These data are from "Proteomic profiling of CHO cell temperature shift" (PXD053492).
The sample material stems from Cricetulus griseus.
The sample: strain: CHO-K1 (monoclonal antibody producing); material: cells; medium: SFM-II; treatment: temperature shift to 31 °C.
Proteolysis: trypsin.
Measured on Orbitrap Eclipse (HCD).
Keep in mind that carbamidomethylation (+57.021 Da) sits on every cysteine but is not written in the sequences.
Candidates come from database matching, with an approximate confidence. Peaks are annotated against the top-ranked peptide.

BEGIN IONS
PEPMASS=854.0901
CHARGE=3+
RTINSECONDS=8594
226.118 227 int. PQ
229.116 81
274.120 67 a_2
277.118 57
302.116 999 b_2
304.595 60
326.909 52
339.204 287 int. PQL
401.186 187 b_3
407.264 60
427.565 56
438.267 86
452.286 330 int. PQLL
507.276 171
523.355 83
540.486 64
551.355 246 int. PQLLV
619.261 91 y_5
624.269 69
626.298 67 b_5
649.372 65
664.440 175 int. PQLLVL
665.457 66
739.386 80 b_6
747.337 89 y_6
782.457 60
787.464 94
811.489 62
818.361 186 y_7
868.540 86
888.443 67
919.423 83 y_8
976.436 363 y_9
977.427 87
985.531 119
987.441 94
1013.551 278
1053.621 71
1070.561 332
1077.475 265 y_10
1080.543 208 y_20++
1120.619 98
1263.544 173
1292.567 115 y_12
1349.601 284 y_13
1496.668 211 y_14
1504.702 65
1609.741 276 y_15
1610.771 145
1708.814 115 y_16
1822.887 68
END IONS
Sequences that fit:
1. [Acetyl]-MQVPQLLVLFGSQTGTAQDEAER, 0.99
Theoretical neutral mass: 2559.2639 Da
Precursor mass error: -6.0 ppm
Matched intensity: 63%
From protein: NADPH-dependent diflavin oxidoreductase 1 (Ndor1, G3IG41)
Residues: 1-23
Neutral mass: 2559.248 Da
Stretches of unproven order: M1-Q2, P4-Q5, S12-Q13, D19-R23